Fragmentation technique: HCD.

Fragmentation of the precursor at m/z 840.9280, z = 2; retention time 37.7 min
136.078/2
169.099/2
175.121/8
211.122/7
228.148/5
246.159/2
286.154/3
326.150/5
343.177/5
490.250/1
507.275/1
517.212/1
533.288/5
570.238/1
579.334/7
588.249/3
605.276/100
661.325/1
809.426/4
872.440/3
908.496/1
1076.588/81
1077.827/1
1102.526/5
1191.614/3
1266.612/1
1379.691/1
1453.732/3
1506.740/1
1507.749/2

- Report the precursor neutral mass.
  1679.841 Da, which is the difference m/z − 1.00728 multiplied by 2.

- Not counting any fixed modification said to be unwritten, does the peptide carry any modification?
  No modifications to list.

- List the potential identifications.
  ARDFDPAVTEYIQR [0.99]

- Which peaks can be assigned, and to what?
    175.12 y(1)
  579.33 y(4)
  809.43 y(6)
  908.50 y(7)
  1076.59 y(9)
  1191.61 y(10)
  228.15 b(2)
  343.18 b(3)
  490.25 b(4)
  605.28 b(5)
  872.44 b(8)
  1102.53 b(10)
  1506.74 b(13)
  286.15 y(2)-NH3
  211.12 b(2)-NH3
  326.15 b(3)-NH3
  588.25 b(5)-NH3
  169.10 internal PA
  661.33 internal PAVTEY
  136.08 imm(Y)

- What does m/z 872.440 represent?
  The peak at m/z 872.440 is the ion b(8), which here means the first 8 residues (ARDFDPAV), charge 1+.

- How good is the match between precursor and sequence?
  Expected m/z 840.9206; deviation +8.7 ppm.